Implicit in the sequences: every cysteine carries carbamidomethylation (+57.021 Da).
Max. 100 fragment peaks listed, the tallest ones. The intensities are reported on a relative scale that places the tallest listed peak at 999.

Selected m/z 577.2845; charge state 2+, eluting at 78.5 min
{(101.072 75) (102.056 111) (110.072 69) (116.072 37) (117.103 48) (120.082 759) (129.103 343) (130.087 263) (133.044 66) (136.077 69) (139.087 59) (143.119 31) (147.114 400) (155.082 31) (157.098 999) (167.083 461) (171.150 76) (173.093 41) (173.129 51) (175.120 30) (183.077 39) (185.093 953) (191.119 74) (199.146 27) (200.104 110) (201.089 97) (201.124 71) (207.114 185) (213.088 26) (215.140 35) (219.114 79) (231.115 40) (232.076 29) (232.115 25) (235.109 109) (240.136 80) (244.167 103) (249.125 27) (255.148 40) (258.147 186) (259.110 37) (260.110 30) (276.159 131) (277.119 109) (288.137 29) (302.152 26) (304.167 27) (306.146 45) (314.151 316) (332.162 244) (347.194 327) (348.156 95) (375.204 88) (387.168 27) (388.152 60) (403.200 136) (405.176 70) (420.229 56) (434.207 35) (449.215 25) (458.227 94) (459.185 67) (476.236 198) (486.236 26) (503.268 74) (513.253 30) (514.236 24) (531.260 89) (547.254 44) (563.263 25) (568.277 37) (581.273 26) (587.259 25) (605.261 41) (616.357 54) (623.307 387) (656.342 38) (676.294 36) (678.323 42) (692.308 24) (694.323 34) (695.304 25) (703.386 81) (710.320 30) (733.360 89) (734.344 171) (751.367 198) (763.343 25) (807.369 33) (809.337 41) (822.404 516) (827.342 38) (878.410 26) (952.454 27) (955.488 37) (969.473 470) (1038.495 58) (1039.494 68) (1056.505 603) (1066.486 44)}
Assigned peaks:
ion	m/z
imm Q	101.072
imm E	102.056
imm F	120.082
y1-18	129.103
y1-17	130.087
y1	147.114
a2	157.098
b2-18	167.083
int. Q(deam)A-28	173.093
b2	185.093
int. FA-28	191.119
int. AQ	200.104
int. Q(deam)A	201.089
int. SF-28	207.114
int. FA	219.114
int. SF	235.109
int. FQ(deam)-28	249.125
y2-18	258.147
y2	276.159
int. FQ(deam)	277.119
int. SFA-18	288.137
a3	304.167
int. SFA	306.146
b3-18	314.151
b3	332.162
y3	347.194
int. FQ(deam)A	348.156
a4	375.204
b4	403.200
int. QFQ(deam)	405.176
int. SFAQ	434.207
y4-18	458.227
y4	476.236
a5	503.268
b5-18	513.253
b5-17	514.236
b5	531.260
prec-18^2+	568.277
y5	623.307
b6	678.323
y6-18	733.360
y6-17	734.344
y6	751.367
b7	807.369
y7	822.404
b8	878.410
y8-17	952.454
y8	969.473
y9-18	1038.495
y9-18 iso1	1039.494
y9	1056.505
Proposed peptide: PSFAQFQ(deam)AEK
Assignment confidence: confident
Mods: deamidation on Q7 | Matched intensity: 83% | Cleavages seen: 9 of 9 | Organism: Homo sapiens | Stretches of unproven order: none

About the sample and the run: In terms of species, the sample is from Homo sapiens. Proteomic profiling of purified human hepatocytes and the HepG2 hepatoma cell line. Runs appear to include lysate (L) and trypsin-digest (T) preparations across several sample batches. Conditions of this sample: method: Q Exactive, LC-MS/MS. MS/MS fragmentation: HCD.